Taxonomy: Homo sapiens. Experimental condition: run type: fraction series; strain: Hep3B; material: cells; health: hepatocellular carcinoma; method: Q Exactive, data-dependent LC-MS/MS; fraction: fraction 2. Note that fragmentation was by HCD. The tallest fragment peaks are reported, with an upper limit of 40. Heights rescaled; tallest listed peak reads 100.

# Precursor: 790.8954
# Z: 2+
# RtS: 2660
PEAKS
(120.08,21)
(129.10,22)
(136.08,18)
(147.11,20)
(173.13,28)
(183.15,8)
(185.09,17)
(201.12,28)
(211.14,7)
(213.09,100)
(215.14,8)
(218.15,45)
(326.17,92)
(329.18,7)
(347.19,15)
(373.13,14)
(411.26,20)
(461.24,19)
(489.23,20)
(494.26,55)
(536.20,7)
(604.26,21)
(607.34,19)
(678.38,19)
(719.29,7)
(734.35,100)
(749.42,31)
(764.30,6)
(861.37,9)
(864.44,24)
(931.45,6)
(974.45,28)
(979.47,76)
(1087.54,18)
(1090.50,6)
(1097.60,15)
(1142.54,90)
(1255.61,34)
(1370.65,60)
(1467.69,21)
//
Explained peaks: 120.08 immonium F | 129.10 y1-H2O | 136.08 immonium Y | 147.11 y1 | 183.15 a2 | 185.09 int PD-CO | 201.12 y2-NH3 | 211.14 b2 | 213.09 int PD | 218.15 y2 | 326.17 b3 | 329.18 y3-H2O | 347.19 y3 | 373.13 int DDAA | 461.24 int AIFE | 489.23 int PDLY | 494.26 y4 | 604.26 int PDLYD | 607.34 y5 | 678.38 y6 | 719.29 int PDLYDD | 734.35 y13^2 | 749.42 y7 | 864.44 y8 | 974.45 b9 | 979.47 y9 | 1087.54 b10 | 1142.54 y10 | 1255.61 y11 | 1370.65 y12 | 1467.69 y13
Interpretation: IPDLYDDAAIFEAK [0.99]
Modifications: none
Formula: C73H109N15O24
Error: -0.5 ppm
Intensity explained: 91%
Source protein: Squalene monooxygenase (SQLE, Q14534)
Protein's organism: Homo sapiens
Precursor neutral mass: 1579.776 Da
Residues whose order the peaks leave open: none